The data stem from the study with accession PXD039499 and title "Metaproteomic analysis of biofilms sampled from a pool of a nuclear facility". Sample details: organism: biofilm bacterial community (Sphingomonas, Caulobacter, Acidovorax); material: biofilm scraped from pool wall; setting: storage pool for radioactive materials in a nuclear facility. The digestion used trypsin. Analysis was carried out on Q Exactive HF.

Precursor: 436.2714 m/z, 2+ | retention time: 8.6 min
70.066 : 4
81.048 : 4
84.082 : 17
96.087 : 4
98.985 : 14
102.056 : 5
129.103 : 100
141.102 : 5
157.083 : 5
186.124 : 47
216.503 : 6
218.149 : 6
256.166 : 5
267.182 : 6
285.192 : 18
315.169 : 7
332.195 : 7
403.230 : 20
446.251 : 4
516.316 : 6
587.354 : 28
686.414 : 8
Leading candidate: GKVAIANAK (99%)
Modifications: none; Chemical formula: C38H70N12O11; Error: -0.5 ppm; Share of listed intensity explained: 84%; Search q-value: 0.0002; Neutral mass: 870.528 Da; Residues the ladder does not order: G1-K2, A8-K9
Peak identities: 129.103 y1-H2O, 186.124 b2, 587.354 y6, 403.230 y4, 285.192 b3, 84.082 immonium K-NH3, 686.414 y7, 332.195 y3, 315.169 y3-NH3, 267.182 b3-H2O, 516.316 y5, 218.149 y2, 256.166 AIA internal